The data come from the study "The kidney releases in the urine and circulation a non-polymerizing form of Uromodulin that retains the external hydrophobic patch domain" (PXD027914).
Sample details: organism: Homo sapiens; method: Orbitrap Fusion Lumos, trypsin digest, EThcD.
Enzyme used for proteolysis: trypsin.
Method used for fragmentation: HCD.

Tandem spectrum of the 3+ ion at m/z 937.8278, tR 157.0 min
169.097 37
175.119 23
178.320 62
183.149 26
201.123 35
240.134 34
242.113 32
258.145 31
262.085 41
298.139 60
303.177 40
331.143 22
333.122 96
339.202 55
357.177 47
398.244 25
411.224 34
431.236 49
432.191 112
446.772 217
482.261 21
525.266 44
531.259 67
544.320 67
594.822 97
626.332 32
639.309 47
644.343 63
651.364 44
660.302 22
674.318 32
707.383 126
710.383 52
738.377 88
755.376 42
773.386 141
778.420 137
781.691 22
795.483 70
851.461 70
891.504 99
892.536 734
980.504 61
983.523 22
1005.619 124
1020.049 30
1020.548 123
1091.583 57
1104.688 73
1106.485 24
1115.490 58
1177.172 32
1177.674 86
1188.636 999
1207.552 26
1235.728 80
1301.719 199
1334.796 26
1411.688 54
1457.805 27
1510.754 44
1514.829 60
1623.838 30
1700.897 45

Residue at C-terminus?
That is arginine (R).

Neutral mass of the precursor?
By the relation M = (m/z − 1.00728) × 3, M is 2810.462 Da.

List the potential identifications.
TC[Carbamidomethyl]AVVLEPIQGEGGVLPAELAYLQGAR
Reliability: very high

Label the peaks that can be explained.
[(175.119, "y(1)+"), (303.177, "y(3)+"), (431.236, "y(4)+"), (544.320, "y(5)+"), (707.383, "y(6)+"), (778.420, "y(7)+"), (891.504, "y(8)+"), (1020.548, "y(9)+"), (1091.583, "y(10)+"), (1188.636, "y(11)+"), (594.822, "y(11)++"), (1301.719, "y(12)+"), (651.364, "y(12)++"), (1457.805, "y(14)+"), (1514.829, "y(15)+"), (1700.897, "y(17)+"), (1020.049, "y(20)++"), (262.085, "b(2)+"), (333.122, "b(3)+"), (432.191, "b(4)+"), (531.259, "b(5)+"), (644.343, "b(6)+"), (773.386, "b(7)+"), (983.523, "b(9)+"), (1411.688, "b(14)+"), (1510.754, "b(15)+"), (1623.838, "b(16)+"), (626.332, "b(6)-H2O+"), (755.376, "b(7)-H2O+"), (169.097, "internal PA"), (298.139, "internal PAE"), (331.143, "internal C[Carbamidomethyl]AV"), (339.202, "internal PIQ"), (411.224, "internal LPAE"), (482.261, "internal PAELA"), (525.266, "internal PIQGE")]